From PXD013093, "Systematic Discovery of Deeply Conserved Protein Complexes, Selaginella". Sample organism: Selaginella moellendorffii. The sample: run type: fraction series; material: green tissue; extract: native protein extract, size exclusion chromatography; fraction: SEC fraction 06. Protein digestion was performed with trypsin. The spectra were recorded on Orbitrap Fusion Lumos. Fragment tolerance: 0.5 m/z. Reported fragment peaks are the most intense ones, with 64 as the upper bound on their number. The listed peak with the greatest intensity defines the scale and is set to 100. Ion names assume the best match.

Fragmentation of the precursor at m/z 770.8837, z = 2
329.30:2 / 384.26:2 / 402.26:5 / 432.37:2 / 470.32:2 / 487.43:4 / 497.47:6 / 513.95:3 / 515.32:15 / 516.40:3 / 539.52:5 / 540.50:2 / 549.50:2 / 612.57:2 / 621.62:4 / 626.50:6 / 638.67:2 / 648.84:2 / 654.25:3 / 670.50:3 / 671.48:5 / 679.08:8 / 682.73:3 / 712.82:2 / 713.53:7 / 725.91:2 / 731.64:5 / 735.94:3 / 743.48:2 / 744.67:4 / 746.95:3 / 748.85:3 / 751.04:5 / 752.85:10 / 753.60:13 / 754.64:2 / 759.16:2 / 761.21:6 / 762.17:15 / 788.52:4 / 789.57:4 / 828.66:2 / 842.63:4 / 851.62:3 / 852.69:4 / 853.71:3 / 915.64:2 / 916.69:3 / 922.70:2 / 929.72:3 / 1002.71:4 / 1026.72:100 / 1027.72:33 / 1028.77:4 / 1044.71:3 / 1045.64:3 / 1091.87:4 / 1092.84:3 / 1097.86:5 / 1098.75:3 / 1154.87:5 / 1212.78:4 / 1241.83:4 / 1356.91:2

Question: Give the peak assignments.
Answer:
329.30  y3
539.52  y5
626.50  y6
713.53  y7
842.63  y8
929.72  y9
1026.72  y10
513.95  y10^2+
1097.86  y11
549.50  y11^2+
1154.87  y12
1241.83  y13
621.62  y13^2+
679.08  y14^2+
515.32  b6
612.57  b7
828.66  b9
915.64  b10
1002.71  b11
1212.78  b13
497.47  b6-18
487.43  a6
671.48  a8
762.17  precursor-18^2+
516.40  b6 13C
540.50  y5 13C
1027.72  y10 13C
1098.75  y11 13C

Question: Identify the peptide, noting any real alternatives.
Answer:
1. AIDSGAPSESSPIGPR (99%)

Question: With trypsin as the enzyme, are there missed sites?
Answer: No missed sites.

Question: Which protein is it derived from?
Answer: Acetyl-CoA C-acetyltransferase (SELMODRAFT_173909, D8RSP9), residues 2 to 17.

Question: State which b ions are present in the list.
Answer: b6, b7, b9, b10, b11 and b13.

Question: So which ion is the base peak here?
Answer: Ion y10 is the peak at m/z 1026.72: the last 10 residues (PSESSPIGPR), charge 1+.